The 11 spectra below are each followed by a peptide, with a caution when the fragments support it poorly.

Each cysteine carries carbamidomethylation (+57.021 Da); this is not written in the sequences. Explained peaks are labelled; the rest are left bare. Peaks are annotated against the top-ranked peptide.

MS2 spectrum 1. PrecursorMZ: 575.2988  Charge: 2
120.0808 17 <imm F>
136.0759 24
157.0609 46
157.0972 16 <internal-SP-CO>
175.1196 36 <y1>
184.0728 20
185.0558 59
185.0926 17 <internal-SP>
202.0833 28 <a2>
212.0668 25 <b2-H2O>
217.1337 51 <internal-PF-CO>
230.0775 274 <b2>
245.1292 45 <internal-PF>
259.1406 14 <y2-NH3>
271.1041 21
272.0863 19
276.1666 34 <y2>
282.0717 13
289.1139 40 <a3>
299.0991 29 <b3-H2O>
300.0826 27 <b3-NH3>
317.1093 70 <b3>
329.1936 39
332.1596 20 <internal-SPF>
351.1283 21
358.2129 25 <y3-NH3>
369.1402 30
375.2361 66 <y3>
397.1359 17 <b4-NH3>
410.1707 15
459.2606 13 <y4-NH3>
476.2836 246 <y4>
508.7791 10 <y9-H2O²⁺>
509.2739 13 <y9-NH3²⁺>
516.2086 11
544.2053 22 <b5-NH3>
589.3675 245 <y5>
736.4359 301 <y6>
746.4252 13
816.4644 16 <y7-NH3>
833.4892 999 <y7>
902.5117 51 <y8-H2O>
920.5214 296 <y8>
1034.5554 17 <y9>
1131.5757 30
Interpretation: N[Deamidated]NSPFLTVTR
Confidence: favoured, 65%
Other candidates: NN[Deamidated]SPFLTVTR, outside chance, 30%
Positional isomers that this scan does not fully resolve.

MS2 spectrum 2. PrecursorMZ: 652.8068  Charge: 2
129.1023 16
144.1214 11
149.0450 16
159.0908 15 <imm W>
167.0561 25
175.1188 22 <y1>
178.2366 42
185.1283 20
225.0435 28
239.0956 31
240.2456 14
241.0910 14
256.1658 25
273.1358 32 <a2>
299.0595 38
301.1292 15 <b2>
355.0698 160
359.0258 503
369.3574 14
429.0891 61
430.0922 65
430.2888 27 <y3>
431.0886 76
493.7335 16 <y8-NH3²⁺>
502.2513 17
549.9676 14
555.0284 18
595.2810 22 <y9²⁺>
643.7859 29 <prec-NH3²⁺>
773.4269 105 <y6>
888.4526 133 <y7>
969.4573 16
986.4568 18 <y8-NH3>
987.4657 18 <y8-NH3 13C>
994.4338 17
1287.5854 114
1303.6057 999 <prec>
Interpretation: NWDDVEDRVR selected as M+1
Confidence: secure, 99%
Calculated mass: 1302.5953 Da
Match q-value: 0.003

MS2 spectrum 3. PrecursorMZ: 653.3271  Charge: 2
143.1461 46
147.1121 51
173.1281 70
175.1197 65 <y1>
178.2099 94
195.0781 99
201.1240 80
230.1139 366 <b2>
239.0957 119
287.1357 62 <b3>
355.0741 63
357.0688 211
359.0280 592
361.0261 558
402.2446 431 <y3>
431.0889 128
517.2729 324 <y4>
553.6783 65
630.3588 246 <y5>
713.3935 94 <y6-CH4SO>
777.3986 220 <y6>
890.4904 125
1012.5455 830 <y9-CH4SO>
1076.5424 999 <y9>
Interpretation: TQGEIM[Oxidation]IN[Deamidated]NIR
Confidence: probable, 95%
Calculated mass: 1304.6395 Da
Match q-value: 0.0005

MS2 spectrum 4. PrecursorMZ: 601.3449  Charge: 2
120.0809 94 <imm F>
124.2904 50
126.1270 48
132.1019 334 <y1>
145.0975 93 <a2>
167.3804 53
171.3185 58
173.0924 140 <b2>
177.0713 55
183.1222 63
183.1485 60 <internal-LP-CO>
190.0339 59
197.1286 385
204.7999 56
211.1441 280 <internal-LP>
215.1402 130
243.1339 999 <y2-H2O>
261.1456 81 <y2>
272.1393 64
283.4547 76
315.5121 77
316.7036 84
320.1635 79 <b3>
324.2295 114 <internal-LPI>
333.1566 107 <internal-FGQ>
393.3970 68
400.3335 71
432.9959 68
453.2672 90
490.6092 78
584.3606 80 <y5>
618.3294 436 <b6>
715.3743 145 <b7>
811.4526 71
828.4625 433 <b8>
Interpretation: TAFGQLPILEI
Confidence: secure, 99%
Calculated mass: 1200.6754 Da
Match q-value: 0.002

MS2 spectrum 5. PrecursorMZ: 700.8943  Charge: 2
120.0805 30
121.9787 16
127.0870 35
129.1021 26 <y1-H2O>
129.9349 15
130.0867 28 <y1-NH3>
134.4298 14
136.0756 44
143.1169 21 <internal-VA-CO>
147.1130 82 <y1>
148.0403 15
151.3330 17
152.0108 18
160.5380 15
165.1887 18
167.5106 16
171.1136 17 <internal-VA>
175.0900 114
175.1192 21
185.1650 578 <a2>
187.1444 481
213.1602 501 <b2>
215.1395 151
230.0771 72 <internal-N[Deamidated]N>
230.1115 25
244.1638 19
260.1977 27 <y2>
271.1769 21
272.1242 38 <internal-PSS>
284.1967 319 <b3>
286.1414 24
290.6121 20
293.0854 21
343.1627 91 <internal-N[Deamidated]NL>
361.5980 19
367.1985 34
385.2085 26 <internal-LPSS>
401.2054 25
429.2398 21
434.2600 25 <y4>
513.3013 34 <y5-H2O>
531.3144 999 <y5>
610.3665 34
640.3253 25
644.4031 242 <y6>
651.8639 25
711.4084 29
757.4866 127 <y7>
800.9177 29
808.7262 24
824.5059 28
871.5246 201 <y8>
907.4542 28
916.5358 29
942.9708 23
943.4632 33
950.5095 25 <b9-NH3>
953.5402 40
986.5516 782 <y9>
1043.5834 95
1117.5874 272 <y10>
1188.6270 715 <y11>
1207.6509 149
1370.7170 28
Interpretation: LVAMN[Deamidated]NLLPSSIK
Confidence: uncertain, 50%
Other candidates: LVAMN[Deamidated]NILPSSIK, uncertain, 50%
Mass alone cannot separate the I and L versions.

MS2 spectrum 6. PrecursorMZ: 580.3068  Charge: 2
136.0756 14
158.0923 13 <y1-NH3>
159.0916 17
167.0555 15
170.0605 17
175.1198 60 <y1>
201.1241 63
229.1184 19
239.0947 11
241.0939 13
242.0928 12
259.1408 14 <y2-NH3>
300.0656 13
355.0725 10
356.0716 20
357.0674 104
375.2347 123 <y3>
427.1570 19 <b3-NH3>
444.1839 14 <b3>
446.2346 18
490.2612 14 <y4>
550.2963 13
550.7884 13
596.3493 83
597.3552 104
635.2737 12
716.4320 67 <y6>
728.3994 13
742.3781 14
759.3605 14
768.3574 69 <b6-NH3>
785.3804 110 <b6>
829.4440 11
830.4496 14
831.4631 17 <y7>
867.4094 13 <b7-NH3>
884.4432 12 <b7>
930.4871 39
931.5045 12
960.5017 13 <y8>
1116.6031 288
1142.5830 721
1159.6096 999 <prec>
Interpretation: [Carbamyl]-REDLLDVTR
Confidence: probable, 85%
Other candidates: something unlisted, outside chance, 15%
Calculated mass: 1158.5993 Da
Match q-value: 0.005

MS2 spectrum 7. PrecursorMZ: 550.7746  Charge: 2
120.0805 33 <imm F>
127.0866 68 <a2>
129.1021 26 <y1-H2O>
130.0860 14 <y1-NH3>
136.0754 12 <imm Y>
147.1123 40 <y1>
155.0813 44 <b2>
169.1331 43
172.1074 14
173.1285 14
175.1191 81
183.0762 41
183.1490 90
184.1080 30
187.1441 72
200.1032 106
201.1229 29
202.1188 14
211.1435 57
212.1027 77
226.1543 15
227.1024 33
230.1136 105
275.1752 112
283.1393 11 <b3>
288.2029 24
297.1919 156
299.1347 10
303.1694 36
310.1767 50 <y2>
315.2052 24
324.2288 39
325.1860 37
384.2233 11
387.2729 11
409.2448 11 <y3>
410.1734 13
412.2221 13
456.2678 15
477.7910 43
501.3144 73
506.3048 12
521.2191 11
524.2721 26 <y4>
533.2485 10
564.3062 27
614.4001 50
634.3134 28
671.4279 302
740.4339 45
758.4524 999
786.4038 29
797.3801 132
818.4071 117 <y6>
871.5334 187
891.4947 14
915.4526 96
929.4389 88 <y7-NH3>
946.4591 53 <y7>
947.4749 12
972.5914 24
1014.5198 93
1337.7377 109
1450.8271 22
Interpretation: GPQFFDVYK
Confidence: probable, 90%
Calculated mass: 1099.5338 Da
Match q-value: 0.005

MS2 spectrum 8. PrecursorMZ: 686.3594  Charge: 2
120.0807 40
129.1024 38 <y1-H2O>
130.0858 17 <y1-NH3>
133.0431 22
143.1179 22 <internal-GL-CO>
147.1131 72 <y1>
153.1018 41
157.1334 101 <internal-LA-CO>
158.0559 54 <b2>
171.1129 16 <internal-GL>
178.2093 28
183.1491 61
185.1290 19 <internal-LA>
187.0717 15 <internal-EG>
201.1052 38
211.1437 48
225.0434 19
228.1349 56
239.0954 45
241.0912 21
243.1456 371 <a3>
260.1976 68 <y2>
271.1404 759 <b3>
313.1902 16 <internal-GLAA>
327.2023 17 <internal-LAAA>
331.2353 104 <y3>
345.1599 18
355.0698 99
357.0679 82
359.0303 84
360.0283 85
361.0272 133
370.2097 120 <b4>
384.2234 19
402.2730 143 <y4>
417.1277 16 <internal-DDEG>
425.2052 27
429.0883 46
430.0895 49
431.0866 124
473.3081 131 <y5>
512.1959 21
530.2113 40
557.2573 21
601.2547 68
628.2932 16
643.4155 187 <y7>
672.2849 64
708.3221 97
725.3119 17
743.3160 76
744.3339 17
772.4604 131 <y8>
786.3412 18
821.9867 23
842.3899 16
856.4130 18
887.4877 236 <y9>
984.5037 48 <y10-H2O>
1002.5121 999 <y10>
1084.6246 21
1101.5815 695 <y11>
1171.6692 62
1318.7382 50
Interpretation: [Carbamyl]-GGLVDDEGLAAALK
Confidence: probable, 85%
Other candidates: something unlisted, outside chance, 15%
Calculated mass: 1370.7042 Da
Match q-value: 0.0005

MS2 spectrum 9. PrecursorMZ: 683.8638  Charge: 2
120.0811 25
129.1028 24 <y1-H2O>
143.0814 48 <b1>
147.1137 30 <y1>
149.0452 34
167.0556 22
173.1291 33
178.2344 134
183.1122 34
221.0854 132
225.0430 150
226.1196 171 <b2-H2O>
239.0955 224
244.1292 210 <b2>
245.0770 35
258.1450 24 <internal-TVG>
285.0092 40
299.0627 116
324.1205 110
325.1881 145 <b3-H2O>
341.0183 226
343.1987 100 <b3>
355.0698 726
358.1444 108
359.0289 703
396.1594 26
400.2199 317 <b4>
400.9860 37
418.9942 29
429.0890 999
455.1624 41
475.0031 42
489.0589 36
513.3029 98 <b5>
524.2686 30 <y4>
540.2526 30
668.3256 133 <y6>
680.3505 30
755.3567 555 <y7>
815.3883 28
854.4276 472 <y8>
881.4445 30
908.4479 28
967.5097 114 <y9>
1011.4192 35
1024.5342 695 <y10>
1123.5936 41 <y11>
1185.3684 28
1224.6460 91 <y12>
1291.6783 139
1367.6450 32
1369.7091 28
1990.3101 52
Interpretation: [Carbamyl]-VTVGLVSGSDYVK
Confidence: probable, 85%
Other candidates: something unlisted, outside chance, 15%
Calculated mass: 1365.7140 Da
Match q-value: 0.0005

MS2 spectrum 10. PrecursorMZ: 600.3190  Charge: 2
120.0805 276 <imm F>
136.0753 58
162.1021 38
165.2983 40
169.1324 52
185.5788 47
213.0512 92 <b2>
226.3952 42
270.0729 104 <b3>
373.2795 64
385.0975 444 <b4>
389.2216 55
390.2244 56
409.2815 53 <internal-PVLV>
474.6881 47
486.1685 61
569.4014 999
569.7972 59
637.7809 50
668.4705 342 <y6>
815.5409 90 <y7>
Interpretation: DN[Ammonia-loss]GDFIPVLVK
Confidence: uncertain, 40%
Other candidates: something unlisted, uncertain, 60%

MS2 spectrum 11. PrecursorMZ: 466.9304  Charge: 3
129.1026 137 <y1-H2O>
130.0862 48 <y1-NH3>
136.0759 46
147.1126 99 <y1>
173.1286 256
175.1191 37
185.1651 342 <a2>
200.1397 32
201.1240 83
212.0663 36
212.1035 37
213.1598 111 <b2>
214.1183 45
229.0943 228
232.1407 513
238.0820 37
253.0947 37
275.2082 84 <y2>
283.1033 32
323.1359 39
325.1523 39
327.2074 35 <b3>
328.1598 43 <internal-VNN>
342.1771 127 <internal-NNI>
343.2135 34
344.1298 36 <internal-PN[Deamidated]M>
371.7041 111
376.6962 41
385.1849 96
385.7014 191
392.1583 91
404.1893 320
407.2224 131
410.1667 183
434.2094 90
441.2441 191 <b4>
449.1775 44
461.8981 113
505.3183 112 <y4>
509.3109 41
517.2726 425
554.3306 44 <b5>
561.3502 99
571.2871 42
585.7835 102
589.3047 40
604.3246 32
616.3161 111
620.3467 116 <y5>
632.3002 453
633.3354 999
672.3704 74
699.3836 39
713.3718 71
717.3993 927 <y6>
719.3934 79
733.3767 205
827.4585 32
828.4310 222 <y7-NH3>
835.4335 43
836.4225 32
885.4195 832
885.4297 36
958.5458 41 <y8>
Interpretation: LVNNIQPN[Deamidated]MVKK
Confidence: secure, 99%
Calculated mass: 1397.7701 Da
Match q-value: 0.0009

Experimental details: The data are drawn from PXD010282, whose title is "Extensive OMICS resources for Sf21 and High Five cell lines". Species in the dataset: Spodoptera frugiperda and Trichoplusia ni. Peptides were produced with trypsin as the protease. Peaks come from MaxQuant's processed lists, in which most multiply charged fragments are given as 1+.